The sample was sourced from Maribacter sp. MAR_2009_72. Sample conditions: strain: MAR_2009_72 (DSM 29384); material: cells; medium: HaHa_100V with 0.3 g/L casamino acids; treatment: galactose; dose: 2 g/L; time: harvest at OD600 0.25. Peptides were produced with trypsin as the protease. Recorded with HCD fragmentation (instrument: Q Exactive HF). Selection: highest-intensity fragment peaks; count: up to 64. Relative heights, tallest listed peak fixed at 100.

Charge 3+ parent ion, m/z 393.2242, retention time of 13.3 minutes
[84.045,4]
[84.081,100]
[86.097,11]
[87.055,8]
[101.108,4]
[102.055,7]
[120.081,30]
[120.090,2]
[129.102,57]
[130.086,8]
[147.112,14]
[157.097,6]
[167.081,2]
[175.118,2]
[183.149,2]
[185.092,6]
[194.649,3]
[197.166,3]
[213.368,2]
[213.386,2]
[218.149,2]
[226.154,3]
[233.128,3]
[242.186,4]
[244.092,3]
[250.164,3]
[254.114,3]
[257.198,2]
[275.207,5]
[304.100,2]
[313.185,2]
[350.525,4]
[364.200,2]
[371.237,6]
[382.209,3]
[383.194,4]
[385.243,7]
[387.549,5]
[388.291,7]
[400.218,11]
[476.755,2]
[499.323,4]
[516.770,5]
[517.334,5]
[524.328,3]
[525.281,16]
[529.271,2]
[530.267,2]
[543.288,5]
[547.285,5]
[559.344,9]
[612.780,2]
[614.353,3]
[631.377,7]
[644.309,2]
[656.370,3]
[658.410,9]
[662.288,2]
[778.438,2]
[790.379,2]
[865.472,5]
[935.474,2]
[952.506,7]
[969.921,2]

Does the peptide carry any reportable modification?
No.

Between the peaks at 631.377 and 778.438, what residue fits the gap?
A gap of 147.061 fits phenylalanine (F), residue mass 147.068.

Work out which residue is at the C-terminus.
K, that is, lysine.

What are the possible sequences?
KPSSFNELKK
Certainty: secure, 99%

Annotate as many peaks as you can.
147.112 → y1
275.207 → y2
388.291 → y3
194.649 → y3 2+
517.334 → y4
631.377 → y5
778.438 → y6
865.472 → y7
952.506 → y8
476.755 → y8 2+
525.281 → y9 2+
350.525 → y9 3+
226.154 → b2
313.185 → b3
157.097 → b3 2+
400.218 → b4
547.285 → b5
790.379 → b7
129.102 → y1-H2O
130.086 → y1-NH3
257.198 → y2-H2O
499.323 → y4-H2O
250.164 → y4-H2O 2+
614.353 → y5-NH3
935.474 → y8-NH3
516.770 → y9-NH3 2+
382.209 → b4-H2O
383.194 → b4-NH3
529.271 → b5-H2O
530.267 → b5-NH3
644.309 → b6-NH3
101.108 → a1
387.549 → parent-NH3 3+
167.081 → int PS-H2O
185.092 → int PS
242.186 → int LK
244.092 → int NE
84.045 → immonium E-H2O
84.081 → immonium K-NH3
86.097 → immonium L/I
87.055 → immonium N
102.055 → immonium E
120.081 → immonium F